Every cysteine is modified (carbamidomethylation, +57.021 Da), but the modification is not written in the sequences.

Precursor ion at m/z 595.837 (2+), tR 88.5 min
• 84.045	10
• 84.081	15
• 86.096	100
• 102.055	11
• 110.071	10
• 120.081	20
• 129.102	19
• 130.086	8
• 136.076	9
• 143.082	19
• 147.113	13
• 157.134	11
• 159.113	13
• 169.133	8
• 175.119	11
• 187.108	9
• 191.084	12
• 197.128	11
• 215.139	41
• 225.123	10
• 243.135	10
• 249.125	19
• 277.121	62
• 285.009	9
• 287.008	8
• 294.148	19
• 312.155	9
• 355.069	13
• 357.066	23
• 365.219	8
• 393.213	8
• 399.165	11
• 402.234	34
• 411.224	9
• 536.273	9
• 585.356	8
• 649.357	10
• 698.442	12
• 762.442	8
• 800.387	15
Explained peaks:
| m/z | ion |
|---|---|
| 84.045 | imm. E-18 |
| 84.081 | imm. K-17 |
| 86.096 | imm. L/I |
| 102.055 | a1 |
| 129.102 | y1-18 |
| 130.086 | y1-17 |
| 147.113 | y1 |
| 159.113 | int SV-28 |
| 187.108 | int SV |
| 215.139 | a2 |
| 225.123 | b2-18 |
| 243.135 | b2 |
| 277.121 | y2-17 |
| 294.148 | y2 |
| 312.155 | b3-18 |
| 411.224 | b4-18 |
| 536.273 | y4 |
| 585.356 | y5-64 |
| 649.357 | y5 |
| 698.442 | y6-64 |
| 762.442 | y6 |
Rank 1: ELSVLLLEM(ox)K
Conf.: 0.99
Modified residues: oxidation on M9; Molecular formula: C53H95N11O17S; Cleavages seen: 6 of 9; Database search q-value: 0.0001; Residues whose order the peaks leave open: E1-L2, S3-V4, L7-E8

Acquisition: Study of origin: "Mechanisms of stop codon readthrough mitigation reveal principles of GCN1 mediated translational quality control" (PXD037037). The study's record names Caenorhabditis elegans and Homo sapiens. Proteins were digested with trypsin. Fragmentation by HCD; spectra measured on Q Exactive HF.